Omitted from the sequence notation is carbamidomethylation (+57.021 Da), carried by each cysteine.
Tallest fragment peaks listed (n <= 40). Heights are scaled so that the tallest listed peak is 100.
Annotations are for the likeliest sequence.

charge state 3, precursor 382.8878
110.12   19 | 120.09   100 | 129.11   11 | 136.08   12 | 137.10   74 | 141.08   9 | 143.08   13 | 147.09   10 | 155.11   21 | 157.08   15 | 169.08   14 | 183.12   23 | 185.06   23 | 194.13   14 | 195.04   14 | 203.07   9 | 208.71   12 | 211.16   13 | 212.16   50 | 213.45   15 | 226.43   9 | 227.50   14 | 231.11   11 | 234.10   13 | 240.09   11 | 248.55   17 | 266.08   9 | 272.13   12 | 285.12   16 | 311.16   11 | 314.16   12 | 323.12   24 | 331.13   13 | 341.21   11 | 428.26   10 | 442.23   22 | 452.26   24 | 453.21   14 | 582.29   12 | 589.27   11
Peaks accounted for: {"imm(F)": 120.09, "y1-H2O": 137.10, "y1": 155.11, "b2-H2O or y2-H2O": 194.13, "b2-NH3 or y2-NH3": 195.04, "y2": 212.16, "y3": 341.21, "b4-NH3": 428.26, "y4": 442.23, "y5": 589.27}
Top hit: NPK(+8.01)PIFTEGK(+8.01) (0.99)
Molecular formula: C40[13C]12H83N9[15N]4O15; Matched intensity: 44%; Cleavages seen: 5 of 9; Observed mass: 1145.642 Da

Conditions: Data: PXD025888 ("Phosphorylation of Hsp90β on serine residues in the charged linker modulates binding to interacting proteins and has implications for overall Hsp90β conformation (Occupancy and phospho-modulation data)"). Sampled organism(s): Homo sapiens. Data were collected on Orbitrap Fusion. The fragment scans are low resolution (about ±0.5 m/z).